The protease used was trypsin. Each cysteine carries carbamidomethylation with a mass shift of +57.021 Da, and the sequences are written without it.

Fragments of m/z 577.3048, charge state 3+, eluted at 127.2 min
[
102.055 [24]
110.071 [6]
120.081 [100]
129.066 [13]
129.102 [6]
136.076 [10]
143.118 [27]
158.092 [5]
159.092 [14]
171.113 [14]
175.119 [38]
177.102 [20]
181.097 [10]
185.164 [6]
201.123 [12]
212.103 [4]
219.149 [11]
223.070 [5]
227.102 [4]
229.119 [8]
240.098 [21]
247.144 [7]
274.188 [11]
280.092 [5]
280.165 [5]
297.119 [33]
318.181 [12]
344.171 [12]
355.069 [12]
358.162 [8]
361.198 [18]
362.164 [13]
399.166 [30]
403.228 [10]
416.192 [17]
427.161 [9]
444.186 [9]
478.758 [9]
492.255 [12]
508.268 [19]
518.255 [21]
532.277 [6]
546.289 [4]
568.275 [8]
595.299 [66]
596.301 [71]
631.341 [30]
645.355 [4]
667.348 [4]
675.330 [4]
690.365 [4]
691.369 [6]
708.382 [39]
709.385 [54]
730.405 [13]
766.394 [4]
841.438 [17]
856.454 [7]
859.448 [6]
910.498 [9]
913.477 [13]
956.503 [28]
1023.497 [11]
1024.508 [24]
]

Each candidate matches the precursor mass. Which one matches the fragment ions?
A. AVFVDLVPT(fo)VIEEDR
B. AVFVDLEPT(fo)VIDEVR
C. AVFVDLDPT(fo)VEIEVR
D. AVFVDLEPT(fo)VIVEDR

The answer is B, AVFVDLEPT(fo)VIDEVR. Compare the matched b and y ions: 5 for A, 13 for B, 7 for C and 11 for D.

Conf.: probable, 90%
Assigned peaks: y1 175.12, y2 274.19, y3 403.23, y4 518.26, y5 631.34, y6 730.41, y7 859.45, y8 956.50, y8 2+ 478.76, b2 171.11, b3 318.18, b5 532.28, b6 645.36, y1-NH3 158.09, y7-H2O 841.44, a2 143.12, int(DLE) 358.16, immonium E 102.06, immonium F 120.08